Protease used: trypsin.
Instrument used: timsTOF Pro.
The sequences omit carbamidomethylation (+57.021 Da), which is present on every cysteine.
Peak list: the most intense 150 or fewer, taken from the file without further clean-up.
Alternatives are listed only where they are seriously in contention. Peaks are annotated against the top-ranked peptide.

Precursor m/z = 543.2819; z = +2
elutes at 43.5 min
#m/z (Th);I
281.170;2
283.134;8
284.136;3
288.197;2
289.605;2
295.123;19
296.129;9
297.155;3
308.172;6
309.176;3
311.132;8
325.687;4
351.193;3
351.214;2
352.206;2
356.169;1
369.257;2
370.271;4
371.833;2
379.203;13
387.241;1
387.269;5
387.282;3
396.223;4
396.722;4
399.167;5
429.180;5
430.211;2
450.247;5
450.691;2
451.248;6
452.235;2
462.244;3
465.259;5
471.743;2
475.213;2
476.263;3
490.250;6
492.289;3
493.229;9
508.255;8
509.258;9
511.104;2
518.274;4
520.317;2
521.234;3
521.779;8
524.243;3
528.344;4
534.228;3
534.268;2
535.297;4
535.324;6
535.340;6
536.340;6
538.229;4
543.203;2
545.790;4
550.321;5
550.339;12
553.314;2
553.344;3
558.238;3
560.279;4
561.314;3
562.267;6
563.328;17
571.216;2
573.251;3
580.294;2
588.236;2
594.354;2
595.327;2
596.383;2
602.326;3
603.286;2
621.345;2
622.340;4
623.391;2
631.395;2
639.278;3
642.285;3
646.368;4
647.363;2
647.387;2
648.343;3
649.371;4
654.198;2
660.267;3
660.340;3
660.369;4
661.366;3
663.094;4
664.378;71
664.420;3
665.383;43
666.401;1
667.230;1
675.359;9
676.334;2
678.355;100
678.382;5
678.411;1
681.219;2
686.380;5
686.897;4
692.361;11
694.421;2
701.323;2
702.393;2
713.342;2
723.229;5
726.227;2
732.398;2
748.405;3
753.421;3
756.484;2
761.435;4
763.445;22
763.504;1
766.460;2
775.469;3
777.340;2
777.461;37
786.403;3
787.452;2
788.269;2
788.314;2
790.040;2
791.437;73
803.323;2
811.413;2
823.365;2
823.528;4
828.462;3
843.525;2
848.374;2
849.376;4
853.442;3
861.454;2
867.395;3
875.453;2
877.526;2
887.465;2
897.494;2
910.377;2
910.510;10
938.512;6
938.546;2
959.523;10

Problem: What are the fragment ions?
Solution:
- 295.123: y2
- 308.172: b3
- 379.203: b4
- 450.247: b5
- 563.328: b6
- 678.355: b7
- 791.437: b8
- 396.223: b8(2+)
- 938.512: b9
- 660.340: b7-18
- 351.214: a4
- 763.445: a8
- 910.510: a9
- 534.268: precursor-18(2+)
- 296.129: y2 13C
- 309.176: b3 13C

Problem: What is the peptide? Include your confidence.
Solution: AVHAALDLFE (confidence 0.98)

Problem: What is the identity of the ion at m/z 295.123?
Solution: The identity of the m/z 295.123 peak is y2: the last 2 residues (FE), charge 1+.

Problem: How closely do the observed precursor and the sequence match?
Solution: -5.6 ppm, based on a calculated m/z of 543.2849.